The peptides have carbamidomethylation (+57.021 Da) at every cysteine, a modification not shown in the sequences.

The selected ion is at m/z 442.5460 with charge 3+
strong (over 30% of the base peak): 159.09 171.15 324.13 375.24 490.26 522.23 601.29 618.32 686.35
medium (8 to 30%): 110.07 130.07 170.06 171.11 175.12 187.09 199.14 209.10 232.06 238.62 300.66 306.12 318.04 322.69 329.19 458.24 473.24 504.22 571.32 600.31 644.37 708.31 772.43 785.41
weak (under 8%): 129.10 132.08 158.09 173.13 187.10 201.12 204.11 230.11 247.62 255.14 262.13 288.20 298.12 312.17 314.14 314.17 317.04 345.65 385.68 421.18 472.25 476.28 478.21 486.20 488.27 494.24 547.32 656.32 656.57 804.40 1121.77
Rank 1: HADPTWQN(+0.98)SIR
Certainty: 0.99
PTMs: deamidation on N8 | Calculated monoisotopic mass: 1324.6160 Da | Precursor error: +0.1 ppm | Intensity explained: 55% | Bonds covered: 9 of 10 | Residues whose order the peaks leave open: H1-A2
Peak labels: immonium H (110.07); y1-NH3 (158.09); immonium W (159.09); internal SI-CO (173.13); y1 (175.12); internal SI (201.12); b2 (209.10); y2 (288.20); y5-H2O²⁺ (300.66); b3-H2O (306.12); internal DPT (314.14); b3 (324.13); b6-H2O²⁺ (345.65); y3 (375.24); b4 (421.18); y4-H2O (472.25); y4-NH3 (473.24); y4 (490.26); a5 (494.24); b5-H2O (504.22); b5 (522.23); y5-H2O (600.31); y5-NH3 (601.29); y5 (618.32); b6 (708.31); y6 (804.40)

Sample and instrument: The sample was prepared from Homo sapiens. The protein sample was treated with trypsin for digestion. Fragmentation used: HCD.